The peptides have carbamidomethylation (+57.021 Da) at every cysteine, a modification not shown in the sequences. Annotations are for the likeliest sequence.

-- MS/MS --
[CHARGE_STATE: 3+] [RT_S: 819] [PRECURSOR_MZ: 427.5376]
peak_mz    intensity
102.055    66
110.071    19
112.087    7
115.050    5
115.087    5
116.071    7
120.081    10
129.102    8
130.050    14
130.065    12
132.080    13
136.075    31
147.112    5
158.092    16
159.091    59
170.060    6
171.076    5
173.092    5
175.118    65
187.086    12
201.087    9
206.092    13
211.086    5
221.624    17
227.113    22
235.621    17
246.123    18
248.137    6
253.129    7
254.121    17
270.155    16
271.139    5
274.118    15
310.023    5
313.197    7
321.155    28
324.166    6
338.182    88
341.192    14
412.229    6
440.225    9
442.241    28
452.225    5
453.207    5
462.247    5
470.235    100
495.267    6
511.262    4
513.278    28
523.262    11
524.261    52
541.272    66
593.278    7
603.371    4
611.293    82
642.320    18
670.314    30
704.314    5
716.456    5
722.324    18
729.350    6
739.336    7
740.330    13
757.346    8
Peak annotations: 175.118 is y1 +R, 338.182 is y2 +Y, 524.261 is y3 +W, 611.293 is y4 +S, 740.330 is y5 +E, 270.155 is b2 +[Delta:H(2)C(2)]-SR, 341.192 is b3 +A, 470.235 is b4 +E, 235.621 is b4++, 541.272 is b5 +A, 271.139 is b5++, 670.314 is b6 +E, 757.346 is b7 +S, 158.092 is y1-NH3, 321.155 is y2-NH3, 254.121 is y3-NH3++, 593.278 is y4-H2O, 722.324 is y5-H2O, 253.129 is b2-NH3, 324.166 is b3-NH3, 452.225 is b4-H2O, 453.207 is b4-NH3, 523.262 is b5-H2O, 739.336 is b7-H2O, 313.197 is a3, 442.241 is a4, 513.278 is a5, 642.320 is a6, 729.350 is a7, 173.092 is internal AE-CO, 201.087 is internal AE, 246.123 is internal SW-CO, 274.118 is internal SW, 102.055 is immonium E, 112.087 is immonium R-NH3, 136.075 is immonium Y, 159.091 is immonium W
Match: [Delta:H(2)C(2)]-SRAEAESWYR
How sure: 90%
Mods: an acetaldehyde adduct on the N-terminus
Precursor error: -2.8 ppm
Cleavages seen: 8 of 9
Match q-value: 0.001
Stretches of unproven order: S1-R2

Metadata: Sample species: Mus musculus. Sample conditions: treatment: anti-MCCA antibody pull-down. Enzymatic digestion was performed using trypsin. Recorded with HCD fragmentation (instrument: Q Exactive).